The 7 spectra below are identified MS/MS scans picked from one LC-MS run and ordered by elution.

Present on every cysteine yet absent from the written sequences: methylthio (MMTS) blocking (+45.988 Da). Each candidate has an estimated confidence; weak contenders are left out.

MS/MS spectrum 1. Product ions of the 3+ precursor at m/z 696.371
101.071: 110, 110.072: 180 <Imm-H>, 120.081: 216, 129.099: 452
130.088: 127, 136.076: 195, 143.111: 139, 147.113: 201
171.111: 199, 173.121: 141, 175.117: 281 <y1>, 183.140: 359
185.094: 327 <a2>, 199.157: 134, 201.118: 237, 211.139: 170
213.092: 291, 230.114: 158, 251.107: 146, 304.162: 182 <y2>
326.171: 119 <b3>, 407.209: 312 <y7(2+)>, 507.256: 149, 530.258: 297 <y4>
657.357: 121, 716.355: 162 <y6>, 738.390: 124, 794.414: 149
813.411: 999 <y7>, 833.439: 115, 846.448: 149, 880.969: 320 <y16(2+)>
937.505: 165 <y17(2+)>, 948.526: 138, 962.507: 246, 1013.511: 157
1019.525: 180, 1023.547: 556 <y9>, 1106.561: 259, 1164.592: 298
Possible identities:
1. DPLSANHSLKPLPSVPEER isolated at M+1	highly likely, 90%
PTMs: none | Elemental formula: C91H148N26O30 | Share of listed intensity explained: 42% | Bonds covered: 8 of 18 | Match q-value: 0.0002 | Protein match: non-specific serine/threonine protein kinase (PAK2, E1BS97)

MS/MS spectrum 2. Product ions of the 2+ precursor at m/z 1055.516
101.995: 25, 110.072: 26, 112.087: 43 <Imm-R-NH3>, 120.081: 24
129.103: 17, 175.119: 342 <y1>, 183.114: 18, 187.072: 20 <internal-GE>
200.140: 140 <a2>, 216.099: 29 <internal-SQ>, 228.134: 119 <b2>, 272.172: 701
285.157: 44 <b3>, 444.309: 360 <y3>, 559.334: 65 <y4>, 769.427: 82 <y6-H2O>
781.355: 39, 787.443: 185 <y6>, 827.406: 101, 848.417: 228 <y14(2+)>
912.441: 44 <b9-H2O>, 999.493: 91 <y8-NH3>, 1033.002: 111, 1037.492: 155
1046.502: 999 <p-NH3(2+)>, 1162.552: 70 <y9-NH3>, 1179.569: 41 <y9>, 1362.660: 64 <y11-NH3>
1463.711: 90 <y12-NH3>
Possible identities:
1. NLGESQTSLYNDVEDLRR isolated at M+1	highly likely, 90%
PTMs: none | Elemental formula: C87H141N27O34 | Share of listed intensity explained: 72% | Bonds covered: 8 of 17 | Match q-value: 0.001 | Protein match: Cytoskeleton associated protein 4 (A0A8V0YFA7)

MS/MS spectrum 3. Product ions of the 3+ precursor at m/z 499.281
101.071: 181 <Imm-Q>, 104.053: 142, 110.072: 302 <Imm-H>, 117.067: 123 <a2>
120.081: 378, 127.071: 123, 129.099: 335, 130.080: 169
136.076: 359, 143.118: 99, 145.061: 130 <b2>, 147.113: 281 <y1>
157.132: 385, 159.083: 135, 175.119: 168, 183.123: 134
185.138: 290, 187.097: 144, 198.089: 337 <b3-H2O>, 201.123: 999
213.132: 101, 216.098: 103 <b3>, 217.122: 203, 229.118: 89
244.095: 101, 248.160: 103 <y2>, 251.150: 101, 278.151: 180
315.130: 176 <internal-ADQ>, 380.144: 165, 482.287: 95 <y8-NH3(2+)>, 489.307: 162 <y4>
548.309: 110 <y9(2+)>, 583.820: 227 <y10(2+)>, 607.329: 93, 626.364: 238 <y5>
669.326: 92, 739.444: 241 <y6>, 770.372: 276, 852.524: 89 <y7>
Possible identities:
1. GSALADQLLHLQTK isolated at M+1	almost certain, 99%
PTMs: none | Elemental formula: C65H111N19O21 | Share of listed intensity explained: 36% | Bonds covered: 10 of 13 | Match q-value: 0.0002 | Protein match: Tripeptidyl-peptidase 2 (TPP2, A0A1D5P774)

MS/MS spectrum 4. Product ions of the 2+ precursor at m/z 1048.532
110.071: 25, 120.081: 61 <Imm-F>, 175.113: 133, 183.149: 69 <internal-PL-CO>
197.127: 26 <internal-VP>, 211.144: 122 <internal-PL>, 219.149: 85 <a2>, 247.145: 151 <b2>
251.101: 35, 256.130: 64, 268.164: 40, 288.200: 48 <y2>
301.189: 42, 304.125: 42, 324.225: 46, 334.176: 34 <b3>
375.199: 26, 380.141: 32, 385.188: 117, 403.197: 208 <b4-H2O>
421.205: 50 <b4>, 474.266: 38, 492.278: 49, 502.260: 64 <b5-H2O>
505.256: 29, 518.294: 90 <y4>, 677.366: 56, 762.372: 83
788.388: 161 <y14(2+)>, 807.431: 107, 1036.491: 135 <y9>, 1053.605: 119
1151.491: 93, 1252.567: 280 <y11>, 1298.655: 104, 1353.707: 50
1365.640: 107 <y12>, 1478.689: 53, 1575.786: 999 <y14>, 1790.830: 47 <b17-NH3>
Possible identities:
1. VFSSVPLITDSTSQDTEIR isolated at M+1	almost certain, 99%
PTMs: none | Elemental formula: C90H147N23O34 | Share of listed intensity explained: 66% | Bonds covered: 9 of 18 | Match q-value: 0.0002 | Protein match: Tyrosine-protein phosphatase non-receptor type 1 (PTPN1, O13016)

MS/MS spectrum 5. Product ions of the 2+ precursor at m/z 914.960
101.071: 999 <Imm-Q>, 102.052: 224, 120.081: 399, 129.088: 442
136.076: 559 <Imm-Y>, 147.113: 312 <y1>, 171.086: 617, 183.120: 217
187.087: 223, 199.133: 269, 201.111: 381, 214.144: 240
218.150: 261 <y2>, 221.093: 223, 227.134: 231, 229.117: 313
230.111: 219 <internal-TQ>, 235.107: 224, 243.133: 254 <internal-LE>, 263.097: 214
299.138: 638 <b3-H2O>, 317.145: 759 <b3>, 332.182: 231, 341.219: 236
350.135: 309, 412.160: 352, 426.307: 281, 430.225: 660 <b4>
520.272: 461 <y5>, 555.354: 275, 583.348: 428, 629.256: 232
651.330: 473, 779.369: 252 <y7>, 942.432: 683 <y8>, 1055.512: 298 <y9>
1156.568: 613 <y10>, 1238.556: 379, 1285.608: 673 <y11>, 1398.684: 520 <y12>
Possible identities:
1. STQLLETLYQMSTNAK isolated at M+1	almost certain, 99%
PTMs: none | Elemental formula: C78H130N20O28S | Share of listed intensity explained: 52% | Bonds covered: 10 of 15 | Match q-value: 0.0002 | Protein match: Dynactin subunit 1 (DCTN1, P35458)

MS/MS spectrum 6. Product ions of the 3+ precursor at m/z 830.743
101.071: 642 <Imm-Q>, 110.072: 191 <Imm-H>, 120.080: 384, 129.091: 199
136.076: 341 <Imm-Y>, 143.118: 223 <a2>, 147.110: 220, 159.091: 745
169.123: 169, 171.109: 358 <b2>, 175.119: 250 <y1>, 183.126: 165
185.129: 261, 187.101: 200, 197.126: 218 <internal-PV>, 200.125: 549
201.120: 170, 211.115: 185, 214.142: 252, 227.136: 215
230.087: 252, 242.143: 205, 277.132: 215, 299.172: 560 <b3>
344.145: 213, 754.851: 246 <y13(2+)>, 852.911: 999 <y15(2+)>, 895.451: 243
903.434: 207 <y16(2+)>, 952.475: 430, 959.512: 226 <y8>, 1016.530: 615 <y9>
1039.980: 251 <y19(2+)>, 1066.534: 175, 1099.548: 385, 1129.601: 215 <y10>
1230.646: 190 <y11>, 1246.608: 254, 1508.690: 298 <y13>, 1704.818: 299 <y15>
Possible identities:
1. VAQLDGTTPVCETIGSHLLNYGR	almost certain, 99%
PTMs: only the fixed ones | Elemental formula: C106H172N30O35S2 | Share of listed intensity explained: 51% | Bonds covered: 11 of 22 | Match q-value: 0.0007 | Specificity: one end was not made by the enzyme

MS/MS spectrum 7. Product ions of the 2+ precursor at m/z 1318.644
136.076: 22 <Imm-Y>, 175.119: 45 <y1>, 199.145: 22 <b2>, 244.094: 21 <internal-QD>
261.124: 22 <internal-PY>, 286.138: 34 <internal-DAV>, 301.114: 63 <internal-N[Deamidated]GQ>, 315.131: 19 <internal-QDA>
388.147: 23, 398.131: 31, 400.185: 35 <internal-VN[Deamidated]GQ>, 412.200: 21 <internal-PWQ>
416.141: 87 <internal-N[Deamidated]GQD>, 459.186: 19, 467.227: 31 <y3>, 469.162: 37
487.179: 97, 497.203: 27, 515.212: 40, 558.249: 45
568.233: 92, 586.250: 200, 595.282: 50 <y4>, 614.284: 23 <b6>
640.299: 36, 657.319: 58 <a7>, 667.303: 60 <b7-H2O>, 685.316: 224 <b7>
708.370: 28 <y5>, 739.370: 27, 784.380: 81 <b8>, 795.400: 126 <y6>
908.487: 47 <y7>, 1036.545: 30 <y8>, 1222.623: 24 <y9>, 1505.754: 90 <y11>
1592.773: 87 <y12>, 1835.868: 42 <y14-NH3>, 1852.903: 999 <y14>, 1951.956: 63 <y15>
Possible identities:
1. VVN[Deamidated]GQDAVPYSWPWQISLQYER	highly likely, 95%
PTMs: deamidation on N3 | Elemental formula: C122H174N30O36 | Share of listed intensity explained: 78% | Bonds covered: 14 of 21 | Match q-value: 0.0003 | Protein match: Chymotrypsin like elastase 3B (CELA3B, A0A8V0YWP8)

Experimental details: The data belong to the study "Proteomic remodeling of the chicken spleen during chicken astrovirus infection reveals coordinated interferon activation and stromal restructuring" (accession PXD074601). The sample was sourced from Gallus gallus. Recorded for this sample: strain: specific-pathogen-free White Leghorn; material: spleen; time: 4 days post-infection. The enzyme used for digestion was trypsin. The experiment used Q Exactive as its mass spectrometer.